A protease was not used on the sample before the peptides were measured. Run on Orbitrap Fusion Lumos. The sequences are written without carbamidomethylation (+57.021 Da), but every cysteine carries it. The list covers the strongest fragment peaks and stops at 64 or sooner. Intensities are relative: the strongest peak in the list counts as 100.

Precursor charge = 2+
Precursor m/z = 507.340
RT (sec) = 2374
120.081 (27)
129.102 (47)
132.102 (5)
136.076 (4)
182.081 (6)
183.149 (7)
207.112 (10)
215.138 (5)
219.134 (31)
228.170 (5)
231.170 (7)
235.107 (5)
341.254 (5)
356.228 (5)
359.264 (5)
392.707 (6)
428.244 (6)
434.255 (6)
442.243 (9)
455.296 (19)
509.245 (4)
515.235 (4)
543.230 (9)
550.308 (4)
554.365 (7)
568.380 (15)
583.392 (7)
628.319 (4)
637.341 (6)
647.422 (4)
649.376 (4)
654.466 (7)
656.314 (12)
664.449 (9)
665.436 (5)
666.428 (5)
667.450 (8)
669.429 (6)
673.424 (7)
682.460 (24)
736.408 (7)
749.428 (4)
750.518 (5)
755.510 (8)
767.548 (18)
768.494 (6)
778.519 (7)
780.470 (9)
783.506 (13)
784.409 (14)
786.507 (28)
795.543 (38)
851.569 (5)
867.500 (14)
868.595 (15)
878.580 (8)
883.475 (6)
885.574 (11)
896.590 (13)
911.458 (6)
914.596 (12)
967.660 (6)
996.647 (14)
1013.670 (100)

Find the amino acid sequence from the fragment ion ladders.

Neutral precursor mass: 1012.665 Da, from m/z 507.340 at charge 2+.

y ions: C-terminus first, starting mass water plus a proton (19.018):
y2 219.134: +200.116 = a gap consistent with L/I + S, or T + V
y ion 673.424: +454.290 = a gap of unknown composition
y ion 786.507: +113.083 = L/I
y ion 885.574: +99.067 = V
End of the y ladder to MH+: 128.10 = K

Take a proton (1.007) as the start and read the b series from the N-terminus:
b2 228.170: +227.163 = a gap consistent with K + V
b3 341.254: +113.084 = L/I
b4 455.296: +114.042 = N
b5 583.392: +128.096 = K
b6 682.460: +99.068 = V
b7 795.543: +113.083 = L/I
b8 896.590: +101.047 = T
From the last b ion up to MH+ less water: 99.07 = V

The peptide that matches is KVLNKVITV, with a calculated mass of 1012.664 Da. The mass differences alone cannot distinguish L from I.

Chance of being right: 99%
Identified fragments: 219.134 [y2], 673.424 [y6], 786.507 [y7], 885.574 [y8], 228.170 [b2], 341.254 [b3], 455.296 [b4], 583.392 [b5], 682.460 [b6], 795.543 [b7], 896.590 [b8], 768.494 [y7-H2O], 664.449 [b6-H2O], 665.436 [b6-NH3], 778.519 [b7-NH3], 878.580 [b8-H2O], 654.466 [a6], 767.548 [a7], 868.595 [a8], 1013.670 [precursor], 356.228 [internal LNK]